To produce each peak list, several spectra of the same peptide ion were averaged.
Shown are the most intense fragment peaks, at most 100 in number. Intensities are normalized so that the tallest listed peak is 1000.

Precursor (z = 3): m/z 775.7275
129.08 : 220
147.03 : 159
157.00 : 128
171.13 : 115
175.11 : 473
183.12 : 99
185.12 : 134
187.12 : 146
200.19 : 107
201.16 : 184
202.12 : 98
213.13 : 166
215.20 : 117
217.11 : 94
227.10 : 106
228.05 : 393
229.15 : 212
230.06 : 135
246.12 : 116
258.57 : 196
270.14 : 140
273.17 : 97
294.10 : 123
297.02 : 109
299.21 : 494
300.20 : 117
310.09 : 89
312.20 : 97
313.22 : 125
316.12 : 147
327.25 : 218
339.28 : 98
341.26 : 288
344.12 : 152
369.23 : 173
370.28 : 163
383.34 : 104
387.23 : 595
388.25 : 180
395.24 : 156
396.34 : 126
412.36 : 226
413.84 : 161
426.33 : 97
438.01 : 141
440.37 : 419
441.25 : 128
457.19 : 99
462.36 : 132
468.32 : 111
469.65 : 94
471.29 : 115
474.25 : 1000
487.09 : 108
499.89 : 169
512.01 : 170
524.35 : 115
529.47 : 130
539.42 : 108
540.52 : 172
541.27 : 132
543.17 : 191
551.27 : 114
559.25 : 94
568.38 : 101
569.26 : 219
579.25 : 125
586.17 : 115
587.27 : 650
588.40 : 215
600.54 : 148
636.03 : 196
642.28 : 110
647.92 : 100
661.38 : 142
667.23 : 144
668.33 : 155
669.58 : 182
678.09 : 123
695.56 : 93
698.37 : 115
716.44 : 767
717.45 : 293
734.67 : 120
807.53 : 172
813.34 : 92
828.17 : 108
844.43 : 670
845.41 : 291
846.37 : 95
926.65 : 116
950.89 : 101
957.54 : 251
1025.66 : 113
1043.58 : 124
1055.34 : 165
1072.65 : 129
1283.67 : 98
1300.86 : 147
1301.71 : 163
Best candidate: VAGVLVESNGVNNDLQELSPDR 99%
PTMs: none
Molecular formula: C97H161N29O37
Calculated monoisotopic mass: 2324.1608 Da
Marked peaks:
- y(4), 474.25
- y(6), 716.44
- y(7), 844.43
- y(5), 587.27
- y(3), 387.23
- a(4), 299.21
- y(1), 175.11
- b(5), 440.37
- b(3), 228.05
- y(6) isotope, 717.45
- y(7) isotope, 845.41
- y(8), 957.54
- a(5), 412.36
- b(4), 327.25
- y(5) isotope, 588.40
- y(3) isotope, 388.25
- y(3)-H2O, 369.23
- b(7), 668.33
- y(9), 1072.65
- b(5) isotope, 441.25
- b(18)++ or b(10), 926.65
- y(6)-H2O, 698.37
- b(2), 171.13
- b(11), 1025.66
- b(6), 539.42
- a(3), 200.19
- y(4)-NH3, 457.19
- y(2)-NH3, 273.17

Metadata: The sample comes from Zea mays. Tandem mass spectra were obtained by HCD. Fragment tolerance: 0.5 m/z.